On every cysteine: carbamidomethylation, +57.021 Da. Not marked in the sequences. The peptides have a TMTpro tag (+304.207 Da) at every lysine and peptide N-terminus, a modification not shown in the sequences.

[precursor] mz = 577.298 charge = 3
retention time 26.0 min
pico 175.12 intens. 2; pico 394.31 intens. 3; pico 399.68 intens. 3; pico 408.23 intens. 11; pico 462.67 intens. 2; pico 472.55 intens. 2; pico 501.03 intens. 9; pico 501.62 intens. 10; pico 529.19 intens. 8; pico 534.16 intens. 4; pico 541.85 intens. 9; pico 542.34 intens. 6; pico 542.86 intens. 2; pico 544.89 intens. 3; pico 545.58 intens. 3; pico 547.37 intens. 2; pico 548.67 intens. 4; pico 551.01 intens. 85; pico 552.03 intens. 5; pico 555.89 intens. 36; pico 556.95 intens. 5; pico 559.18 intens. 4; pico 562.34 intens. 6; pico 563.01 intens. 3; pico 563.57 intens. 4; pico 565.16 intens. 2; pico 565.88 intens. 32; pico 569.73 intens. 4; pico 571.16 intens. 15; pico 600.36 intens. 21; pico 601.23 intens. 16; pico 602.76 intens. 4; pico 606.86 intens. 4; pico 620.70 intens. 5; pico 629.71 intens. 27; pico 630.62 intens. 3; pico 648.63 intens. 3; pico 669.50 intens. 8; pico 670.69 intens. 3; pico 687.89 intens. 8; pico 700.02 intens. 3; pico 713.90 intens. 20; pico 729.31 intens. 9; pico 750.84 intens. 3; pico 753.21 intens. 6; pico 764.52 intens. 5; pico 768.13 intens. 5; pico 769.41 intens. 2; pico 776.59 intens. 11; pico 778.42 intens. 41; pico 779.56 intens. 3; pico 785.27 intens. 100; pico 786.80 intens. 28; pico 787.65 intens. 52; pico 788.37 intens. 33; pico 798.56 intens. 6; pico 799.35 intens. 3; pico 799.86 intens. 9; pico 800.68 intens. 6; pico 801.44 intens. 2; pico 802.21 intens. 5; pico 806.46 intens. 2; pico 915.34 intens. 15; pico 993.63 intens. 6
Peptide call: RGPAEGEEAGPAER 98%
Modifications: only the fixed ones
Molecular formula: C65[13C]7H117N21[15N]2O26
Monoisotopic mass: 1728.8716 Da
Intensity explained: 26%
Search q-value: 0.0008
Taxon: Mus musculus
Neutral mass: 1728.872 Da
Peak annotations: 175.12 [y1] | 408.23 [b5^2] | 501.62 [b7^2] | 529.19 [y5] | 565.88 [b8^2] | 600.36 [y6] | 606.86 [y12^2] | 629.71 [b10^2] | 713.90 [b12^2] | 729.31 [y7] | 778.42 [b13^2] | 915.34 [y9]

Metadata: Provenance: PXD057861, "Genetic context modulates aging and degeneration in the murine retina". The sample comes from Mus musculus. Recorded for this sample: material: retina; mixed conditions: nine mouse strains at 4, 12 and 18 months, both sexes, plus pooled carrier channel. The digesting enzyme was trypsin. The measurements used Orbitrap Eclipse as the mass spectrometer and CID for fragmentation. Low-resolution MS/MS; allow 0.5 m/z on fragment masses.